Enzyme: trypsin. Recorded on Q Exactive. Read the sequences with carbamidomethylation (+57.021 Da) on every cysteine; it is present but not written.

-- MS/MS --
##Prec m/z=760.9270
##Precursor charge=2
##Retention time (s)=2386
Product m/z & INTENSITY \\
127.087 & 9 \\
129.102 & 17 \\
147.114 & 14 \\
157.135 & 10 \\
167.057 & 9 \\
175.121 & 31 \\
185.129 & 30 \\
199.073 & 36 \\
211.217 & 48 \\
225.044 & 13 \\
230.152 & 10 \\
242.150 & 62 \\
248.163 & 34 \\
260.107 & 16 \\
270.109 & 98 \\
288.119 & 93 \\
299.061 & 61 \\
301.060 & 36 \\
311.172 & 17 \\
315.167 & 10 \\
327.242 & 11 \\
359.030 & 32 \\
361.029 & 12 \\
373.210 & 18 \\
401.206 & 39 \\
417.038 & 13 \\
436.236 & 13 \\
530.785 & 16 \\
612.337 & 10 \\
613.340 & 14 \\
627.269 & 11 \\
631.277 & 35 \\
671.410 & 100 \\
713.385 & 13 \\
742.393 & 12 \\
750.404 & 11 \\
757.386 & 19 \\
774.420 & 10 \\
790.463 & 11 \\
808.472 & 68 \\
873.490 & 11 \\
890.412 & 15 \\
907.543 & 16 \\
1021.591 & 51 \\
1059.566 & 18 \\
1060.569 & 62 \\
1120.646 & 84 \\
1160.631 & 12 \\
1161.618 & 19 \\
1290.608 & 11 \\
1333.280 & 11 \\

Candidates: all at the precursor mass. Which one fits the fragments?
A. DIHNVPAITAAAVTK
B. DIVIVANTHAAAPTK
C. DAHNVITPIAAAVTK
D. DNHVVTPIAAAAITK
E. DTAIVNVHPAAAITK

Best fit: E
Ion types: b and y; matched: 2 for A, 2 for B, 2 for C, 2 for D and 10 for E.

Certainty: firm, 99%
Fragment assignments: 671.410 -> y7 | 270.109 -> b3-H2O | 288.119 -> b3 | 1120.646 -> y11 | 808.472 -> y8 | 1021.591 -> y10 | 401.206 -> b4 | 199.073 -> b2-H2O | 248.163 -> y2 | 185.129 -> internal AI | 373.210 -> a4 | 129.102 -> y1-H2O | 311.172 -> internal PAAA | 907.543 -> y9 | 147.114 -> y1 | 713.385 -> b7 | 1160.631 -> b12 | 790.463 -> y8-H2O | 230.152 -> y2-H2O | 157.135 -> internal AI-CO